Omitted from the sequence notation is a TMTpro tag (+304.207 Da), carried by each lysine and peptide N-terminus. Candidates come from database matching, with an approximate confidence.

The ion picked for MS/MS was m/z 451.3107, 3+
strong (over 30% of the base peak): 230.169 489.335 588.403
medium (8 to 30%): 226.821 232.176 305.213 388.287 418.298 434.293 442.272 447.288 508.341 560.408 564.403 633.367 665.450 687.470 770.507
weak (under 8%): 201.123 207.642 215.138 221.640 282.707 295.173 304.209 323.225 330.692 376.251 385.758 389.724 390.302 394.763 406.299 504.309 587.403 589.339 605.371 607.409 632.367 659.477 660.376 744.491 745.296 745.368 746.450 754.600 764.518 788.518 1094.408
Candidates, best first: {"LAVVTIK": "leaning, 75%", "LAVVTLK": "doubtful, 20%"}
Mass alone cannot separate the I and L versions.
Precursor neutral mass: 1350.910 Da
Matched peaks (first sequence): b3 (588.403), b2 (489.335), whole tag (305.213), y2 (564.403), y1-NH3 (434.293), y3 (665.450), b4 (687.470), b1 (418.298), b5-H2O (770.507), a3 (560.408), b5 (788.518), a1 (390.302), internal VT (201.123), a4 (659.477), internal TI (215.138), y2²⁺ (282.707), y4 (764.518)

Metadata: The enzyme used for digestion was trypsin. The spectra were recorded on Orbitrap Fusion Lumos.